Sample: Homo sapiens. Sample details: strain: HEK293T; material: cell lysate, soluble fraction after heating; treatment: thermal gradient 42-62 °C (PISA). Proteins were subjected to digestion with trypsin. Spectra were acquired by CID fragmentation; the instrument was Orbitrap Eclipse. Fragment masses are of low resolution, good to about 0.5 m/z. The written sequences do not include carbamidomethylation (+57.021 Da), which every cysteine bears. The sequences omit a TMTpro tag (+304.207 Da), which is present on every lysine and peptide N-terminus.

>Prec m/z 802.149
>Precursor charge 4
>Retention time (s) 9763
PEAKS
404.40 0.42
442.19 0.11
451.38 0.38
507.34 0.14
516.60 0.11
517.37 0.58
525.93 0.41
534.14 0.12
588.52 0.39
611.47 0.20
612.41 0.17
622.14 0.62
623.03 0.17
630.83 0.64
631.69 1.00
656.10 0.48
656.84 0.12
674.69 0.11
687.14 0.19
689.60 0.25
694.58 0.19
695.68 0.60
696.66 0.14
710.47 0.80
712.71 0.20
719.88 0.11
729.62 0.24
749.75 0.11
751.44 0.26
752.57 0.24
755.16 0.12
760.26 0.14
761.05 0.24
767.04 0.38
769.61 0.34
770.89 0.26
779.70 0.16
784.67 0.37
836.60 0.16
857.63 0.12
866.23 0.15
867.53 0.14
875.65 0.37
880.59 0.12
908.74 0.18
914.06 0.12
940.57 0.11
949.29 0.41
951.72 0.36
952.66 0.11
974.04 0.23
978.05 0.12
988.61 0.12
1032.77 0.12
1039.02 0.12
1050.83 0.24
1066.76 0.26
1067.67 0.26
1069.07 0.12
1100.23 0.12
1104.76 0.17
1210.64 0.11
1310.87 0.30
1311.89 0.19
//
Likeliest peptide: VLATDFDDEFDDEEPLPAIGTCK
Posterior probability: 0.99
Modified residues: only the fixed ones | Chemical formula: C129[13C]14H219N27[15N]4O49S | Protein match: Formin-binding protein 1 (FNBP1, Q96RU3) | Residues: 534-556 | Residues whose order the peaks leave open: D5-F6, D8-E9, F10-D12, E14-L16, P17-I19, G20-T21
Peak identities:
- 451.38: y1
- 611.47: y2
- 769.61: y4
- 1050.83: y7
- 525.93: y7 2+
- 695.68: y10 2+
- 760.26: y11 2+
- 404.40: b1
- 517.37: b2
- 588.52: b3
- 689.60: b4
- 951.72: b6
- 1066.76: b7
- 1310.87: b9
- 656.10: b9 2+
- 1032.77: y7-H2O
- 952.66: b6 M+1
- 1311.89: b9 M+1